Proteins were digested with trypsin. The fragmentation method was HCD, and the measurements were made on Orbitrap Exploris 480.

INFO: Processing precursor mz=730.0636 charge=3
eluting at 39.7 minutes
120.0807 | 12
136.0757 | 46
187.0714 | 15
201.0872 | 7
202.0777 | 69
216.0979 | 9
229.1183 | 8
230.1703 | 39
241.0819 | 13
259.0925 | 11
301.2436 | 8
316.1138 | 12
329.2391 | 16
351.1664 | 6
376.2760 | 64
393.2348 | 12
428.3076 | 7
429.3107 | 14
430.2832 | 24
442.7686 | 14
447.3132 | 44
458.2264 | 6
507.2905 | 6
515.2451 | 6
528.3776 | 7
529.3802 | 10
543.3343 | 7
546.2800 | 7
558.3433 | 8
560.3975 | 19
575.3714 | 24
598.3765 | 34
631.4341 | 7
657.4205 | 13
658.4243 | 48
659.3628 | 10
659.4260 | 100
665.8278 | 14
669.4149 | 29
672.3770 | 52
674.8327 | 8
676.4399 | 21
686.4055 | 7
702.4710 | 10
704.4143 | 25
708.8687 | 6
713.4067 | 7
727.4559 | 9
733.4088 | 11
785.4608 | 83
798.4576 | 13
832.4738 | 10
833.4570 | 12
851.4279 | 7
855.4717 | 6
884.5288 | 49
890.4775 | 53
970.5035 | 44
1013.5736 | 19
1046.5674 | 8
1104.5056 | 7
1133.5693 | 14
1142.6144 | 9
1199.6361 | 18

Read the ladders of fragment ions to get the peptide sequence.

Precursor: m/z 730.0636; charge: 3+; neutral mass: 2187.169 Da.

y-ion ladder, read starting at the C-terminus, from H2O plus a proton (19.018):
y1 376.2760: +357.2582 = K(+229.16)
y2 447.3132: +71.0372 = A
y3 575.3714: +128.0582 = Q
y4 704.4143: +129.0429 = E
y5 833.4570: +129.0427 = E
y6 890.4775: +57.0205 = G
y 1046.5674: +156.0899 = a mass that would fit R, or G + V
Taking the last y ion from MH+ leaves 1141.61 = a gap of unknown composition

b ions: N-terminus first, starting mass one proton (1.007):
b 543.3343: +542.3270 = a gap of unknown composition
b 672.3770: +129.0427 = E
b 785.4608: +113.0838 = L/I
b 884.5288: +99.0680 = V
b 1013.5736: +129.0448 = E
b 1142.6144: +129.0408 = tentatively E
b 1199.6361: +57.0217 = G

Across the two ladders, b 1199.6361 to the complement of y 890.4775: 99.07 = V

Partial sequence: (542.3270 Da)ELVE(129.0408 Da)GVGEEQAK[TMT6plex]. Each L may be isoleucine.

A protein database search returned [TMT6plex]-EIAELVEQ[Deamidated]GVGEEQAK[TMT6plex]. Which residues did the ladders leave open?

[TMT6plex]-EIA weighs 542.327, for the gap of 542.3270.
Q[Deamidated] weighs 129.043, for the gap of 129.0408.
Peptide mass: 2187.168 Da (calculated).

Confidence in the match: confident
Ion assignments: 785.4608 -> b5, 376.2760 -> y1, 890.4775 -> y6, 672.3770 -> b4, 884.5288 -> b6, 447.3132 -> y2, 230.1703 -> intact tag, 704.4143 -> y4, 430.2832 -> y2-17, 575.3714 -> y3, 1013.5736 -> b7, 1199.6361 -> b9, 316.1138 -> internal EQ[Deamidated]G, 833.4570 -> y5, 1142.6144 -> b8, 1046.5674 -> y8, 558.3433 -> y3-17, 543.3343 -> b3, 686.4055 -> y4-18